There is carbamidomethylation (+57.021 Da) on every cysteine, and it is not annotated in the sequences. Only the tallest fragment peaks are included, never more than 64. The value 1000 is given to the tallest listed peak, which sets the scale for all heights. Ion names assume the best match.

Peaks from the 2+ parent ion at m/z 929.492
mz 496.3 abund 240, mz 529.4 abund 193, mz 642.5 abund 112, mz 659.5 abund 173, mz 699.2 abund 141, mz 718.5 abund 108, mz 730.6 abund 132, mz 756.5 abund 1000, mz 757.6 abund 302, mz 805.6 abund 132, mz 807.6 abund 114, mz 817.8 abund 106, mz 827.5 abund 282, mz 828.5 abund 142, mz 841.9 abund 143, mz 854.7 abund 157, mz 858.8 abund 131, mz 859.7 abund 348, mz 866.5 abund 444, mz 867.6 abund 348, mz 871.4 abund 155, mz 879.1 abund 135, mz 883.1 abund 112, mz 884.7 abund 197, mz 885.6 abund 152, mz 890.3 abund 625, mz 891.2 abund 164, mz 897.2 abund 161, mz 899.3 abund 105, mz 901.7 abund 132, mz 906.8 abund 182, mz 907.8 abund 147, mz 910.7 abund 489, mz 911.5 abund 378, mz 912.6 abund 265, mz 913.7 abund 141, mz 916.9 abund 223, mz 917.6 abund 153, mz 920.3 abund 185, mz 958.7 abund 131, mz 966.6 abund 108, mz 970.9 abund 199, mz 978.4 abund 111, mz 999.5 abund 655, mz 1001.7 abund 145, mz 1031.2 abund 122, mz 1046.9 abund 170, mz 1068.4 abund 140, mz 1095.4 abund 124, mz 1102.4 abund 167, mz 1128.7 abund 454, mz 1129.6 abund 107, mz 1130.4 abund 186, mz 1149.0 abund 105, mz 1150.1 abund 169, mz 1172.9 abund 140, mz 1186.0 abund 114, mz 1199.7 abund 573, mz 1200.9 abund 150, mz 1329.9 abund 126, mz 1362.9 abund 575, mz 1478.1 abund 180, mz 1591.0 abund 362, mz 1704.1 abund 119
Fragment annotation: 529.4 (y5); 642.5 (y6); 756.5 (y7); 871.4 (y8); 999.5 (y10); 1128.7 (y11); 1199.7 (y12); 1362.9 (y13); 1478.1 (y14); 1591.0 (y15); 1704.1 (y16); 496.3 (b4); 659.5 (b5); 730.6 (b6); 859.7 (b7); 1102.4 (b10); 1329.9 (b12); 757.6 (y7 iso1); 1129.6 (y11 iso1); 1200.9 (y12 iso1)
Match: [+26.0157]-KLLDYAEAGDNIGALLR
Probability: 85%
Monoisotopic mass: 1856.9996 Da; Share of listed intensity explained: 43%; Bond coverage: 11 of 16; Protein match: Elongation factor Tu (tuf, P33166); Residues: 266-282; Order taken from the database: A8-G9, G13-R17

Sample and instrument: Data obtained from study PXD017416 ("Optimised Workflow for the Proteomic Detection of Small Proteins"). The biological material was derived from Bacillus subtilis subsp. subtilis str. 168. Experimental condition: strain: 168 trp+; material: cells (intracellular proteins); extract: Arg-C digest; method: LTQ Orbitrap Elite, CID. These are CID spectra. Fragment m/z values are accurate only to about 0.5.